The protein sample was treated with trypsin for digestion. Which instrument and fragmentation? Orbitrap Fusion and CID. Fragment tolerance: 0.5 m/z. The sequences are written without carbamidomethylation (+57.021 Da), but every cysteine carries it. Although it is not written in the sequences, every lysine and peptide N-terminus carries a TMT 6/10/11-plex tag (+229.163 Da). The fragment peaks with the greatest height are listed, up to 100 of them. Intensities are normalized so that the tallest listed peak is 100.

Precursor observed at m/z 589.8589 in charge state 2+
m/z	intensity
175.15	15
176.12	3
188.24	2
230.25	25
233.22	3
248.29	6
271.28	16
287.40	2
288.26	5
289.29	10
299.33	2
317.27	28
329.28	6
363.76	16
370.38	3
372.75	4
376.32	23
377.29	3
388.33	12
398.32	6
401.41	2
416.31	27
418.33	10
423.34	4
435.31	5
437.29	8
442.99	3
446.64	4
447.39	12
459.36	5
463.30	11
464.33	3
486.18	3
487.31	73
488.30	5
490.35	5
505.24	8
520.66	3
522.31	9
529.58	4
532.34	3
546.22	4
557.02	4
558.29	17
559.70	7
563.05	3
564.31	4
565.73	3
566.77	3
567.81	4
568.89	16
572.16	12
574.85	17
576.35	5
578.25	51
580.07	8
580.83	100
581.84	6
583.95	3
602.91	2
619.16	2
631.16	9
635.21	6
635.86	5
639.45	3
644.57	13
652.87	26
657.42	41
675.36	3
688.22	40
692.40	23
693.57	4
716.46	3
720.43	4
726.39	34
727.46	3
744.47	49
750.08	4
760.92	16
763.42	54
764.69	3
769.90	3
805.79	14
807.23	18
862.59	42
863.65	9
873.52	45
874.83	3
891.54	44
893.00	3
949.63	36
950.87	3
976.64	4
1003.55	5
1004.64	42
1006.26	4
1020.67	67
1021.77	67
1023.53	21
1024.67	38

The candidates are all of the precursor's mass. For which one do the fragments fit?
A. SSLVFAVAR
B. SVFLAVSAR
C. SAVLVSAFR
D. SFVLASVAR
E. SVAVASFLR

E, which is SVAVASFLR.

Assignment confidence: near certain
Annotated peaks: 175.15: y1; 288.26: y2; 435.31: y3; 522.31: y4; 692.40: y6; 763.42: y7; 862.59: y8; 317.27: b1; 416.31: b2; 487.31: b3; 657.42: b5; 744.47: b6; 891.54: b7; 1004.64: b8; 271.28: y2-NH3; 418.33: y3-NH3; 576.35: y5-NH3; 675.36: y6-NH3; 398.32: b2-H2O; 639.45: b5-H2O; 873.52: b7-H2O; 289.29: a1; 388.33: a2; 459.36: a3; 716.46: a6; 976.64: a8; 580.83: precursor-H2O^2; 488.30: b3 13C; 693.57: y6 13C; 863.65: y8 13C